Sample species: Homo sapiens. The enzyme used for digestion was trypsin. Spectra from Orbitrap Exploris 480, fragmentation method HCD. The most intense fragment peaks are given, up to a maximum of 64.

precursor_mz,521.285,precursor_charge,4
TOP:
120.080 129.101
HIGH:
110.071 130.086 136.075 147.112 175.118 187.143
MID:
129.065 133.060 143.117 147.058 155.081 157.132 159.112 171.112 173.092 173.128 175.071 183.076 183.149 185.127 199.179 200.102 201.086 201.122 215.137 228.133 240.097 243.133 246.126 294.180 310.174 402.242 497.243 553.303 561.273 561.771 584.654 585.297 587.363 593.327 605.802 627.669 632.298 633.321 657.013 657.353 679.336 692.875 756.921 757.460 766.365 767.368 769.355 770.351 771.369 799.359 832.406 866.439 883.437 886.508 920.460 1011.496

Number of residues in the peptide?
20 amino acid residues.

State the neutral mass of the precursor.
2081.111 Da, from (m/z − 1.00728) × 4.

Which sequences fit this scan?
IAEQQKAQAEVEGLGKGVAR - firm, 99%

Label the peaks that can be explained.
- a2, 157.132
- y1, 175.118
- b2, 185.127
- y6^2+, 294.180
- y4, 402.242
- y6, 587.363
- y12^2+, 593.327
- y19^3+, 657.013
- y13^2+, 657.353
- y14^2+, 692.875
- y15^2+, 756.921
- y8, 757.460
- y9, 886.508

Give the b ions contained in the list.
b2.

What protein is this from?
Plectin (PLEC, Q15149), residues 1160 to 1179.